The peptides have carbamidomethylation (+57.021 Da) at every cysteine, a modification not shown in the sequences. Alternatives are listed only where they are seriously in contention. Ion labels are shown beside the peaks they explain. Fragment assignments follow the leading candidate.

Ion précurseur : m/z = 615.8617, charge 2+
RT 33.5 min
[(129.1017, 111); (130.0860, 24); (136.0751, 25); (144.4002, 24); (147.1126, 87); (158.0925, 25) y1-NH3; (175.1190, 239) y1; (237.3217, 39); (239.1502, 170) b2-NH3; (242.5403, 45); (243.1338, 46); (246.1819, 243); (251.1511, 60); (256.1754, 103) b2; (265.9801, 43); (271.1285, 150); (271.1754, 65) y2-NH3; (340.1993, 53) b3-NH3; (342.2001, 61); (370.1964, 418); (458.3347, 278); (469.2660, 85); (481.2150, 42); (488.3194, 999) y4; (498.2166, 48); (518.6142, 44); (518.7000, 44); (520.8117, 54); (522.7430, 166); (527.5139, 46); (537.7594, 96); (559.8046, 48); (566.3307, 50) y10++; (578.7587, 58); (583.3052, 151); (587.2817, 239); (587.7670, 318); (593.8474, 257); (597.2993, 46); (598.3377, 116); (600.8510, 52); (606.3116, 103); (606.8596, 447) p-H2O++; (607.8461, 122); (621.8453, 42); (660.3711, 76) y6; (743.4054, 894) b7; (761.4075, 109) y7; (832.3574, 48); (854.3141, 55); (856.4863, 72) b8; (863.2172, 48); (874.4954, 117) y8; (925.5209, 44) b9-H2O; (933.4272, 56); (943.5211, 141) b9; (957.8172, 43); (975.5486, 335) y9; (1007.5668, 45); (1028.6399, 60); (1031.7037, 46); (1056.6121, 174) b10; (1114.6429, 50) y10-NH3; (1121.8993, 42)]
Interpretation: VRTLTGDLSLR, very strong
PTMs: none | Explained intensity: 49% | Bond coverage: 9 of 10 | Neutral mass: 1229.709 Da

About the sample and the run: The fragmentation method was HCD. Origin: chemical peptide synthesis.